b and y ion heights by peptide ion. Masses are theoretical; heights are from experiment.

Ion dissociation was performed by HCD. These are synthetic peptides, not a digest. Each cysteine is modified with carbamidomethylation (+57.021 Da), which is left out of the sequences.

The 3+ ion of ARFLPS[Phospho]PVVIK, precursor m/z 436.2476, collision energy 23
- m/z 147.1128: 0.16 <y1>
- m/z 260.1969: 0.09 <y2>
- m/z 278.1969: 0.24 <y5++>
- m/z 359.2653: 0.14 <y3>
- m/z 375.2139: 0.20 <b3>
- m/z 410.2224: 0.83 <y7++>
- m/z 458.3337: 0.11 <y4>
- m/z 488.2980: 1.00 <b4>
- m/z 524.2730: 0.03 <b9++>
- m/z 555.3865: 0.16 <y5>
- m/z 618.3492: 0.04 <y10++>
- m/z 819.4376: 0.04 <y7>
- m/z 1047.5387: 0.03 <b9>

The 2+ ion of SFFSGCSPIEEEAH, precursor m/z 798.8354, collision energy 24
- m/z 156.0768: 0.17 <y1>
- m/z 227.1139: 0.09 <y2>
- m/z 235.1077: 0.94 <b2>
- m/z 356.1565: 0.11 <y3>
- m/z 382.1761: 0.38 <b3>
- m/z 469.2082: 0.25 <b4>
- m/z 485.1991: 0.16 <y4>
- m/z 526.2296: 0.08 <b5>
- m/z 564.7349: 0.03 <y10++>
- m/z 608.2510: 0.12 <y11++>
- m/z 614.2416: 0.20 <y5>
- m/z 681.7852: 0.96 <y12++>
- m/z 686.2603: 0.11 <b6>
- m/z 727.3257: 0.07 <y6>
- m/z 773.2923: 0.12 <b7>
- m/z 824.3785: 0.94 <y7>
- m/z 911.4105: 0.71 <y8>
- m/z 983.4291: 0.08 <b9>
- m/z 1071.4412: 0.35 <y9>
- m/z 1112.4717: 0.04 <b10>
- m/z 1128.4626: 0.82 <y10>
- m/z 1215.4946: 1.00 <y11>
- m/z 1362.5631: 0.30 <y12>
- m/z 1370.5569: 0.03 <b12>

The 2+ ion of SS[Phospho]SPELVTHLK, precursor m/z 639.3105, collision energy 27
- m/z 147.1128: 0.09 <y1>
- m/z 255.0377: 0.03 <b2>
- m/z 260.1969: 0.10 <y2>
- m/z 397.2558: 0.08 <y3>
- m/z 468.7793: 1.00 <y8++>
- m/z 498.3035: 0.35 <y4>
- m/z 512.2953: 0.15 <y9++>
- m/z 597.3719: 0.31 <y5>
- m/z 710.4559: 0.24 <y6>
- m/z 839.4985: 0.13 <y7>
- m/z 936.5513: 0.68 <y8>
- m/z 1023.5833: 0.03 <y9>

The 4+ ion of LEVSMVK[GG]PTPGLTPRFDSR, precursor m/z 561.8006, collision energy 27
- m/z 175.1190: 0.02 <y1>
- m/z 243.1339: 0.28 <b2>
- m/z 262.1510: 0.23 <y2>
- m/z 342.2024: 0.05 <b3>
- m/z 382.5403: 0.05 <y10+++>
- m/z 429.2344: 0.04 <b4>
- m/z 448.5737: 0.03 <y12+++>
- m/z 451.2442: 0.01 <b7++>
- m/z 524.7803: 0.03 <y9++>
- m/z 529.2864: 0.13 <y13+++>
- m/z 550.2944: 0.02 <b9++>
- m/z 560.2748: 0.07 <b5>
- m/z 562.3091: 0.28 <y14+++>
- m/z 573.3067: 0.42 <y10++>
- m/z 574.3187: 0.06 <b15+++>
- m/z 605.9893: 0.05 <y15+++>
- m/z 623.3415: 0.01 <b16+++>
- m/z 623.8306: 0.06 <y11++>
- m/z 635.0000: 0.07 <y16+++>
- m/z 659.3433: 0.10 <b6>
- m/z 668.0228: 0.12 <y17+++>
- m/z 672.3569: 1.00 <y12++>
- m/z 711.0370: 0.03 <y18+++>
- m/z 793.4259: 0.12 <y13++>
- m/z 842.9601: 0.06 <y14++>
- m/z 901.4811: 0.02 <b7>
- m/z 908.4803: 0.01 <y15++>
- m/z 951.9963: 0.02 <y16++>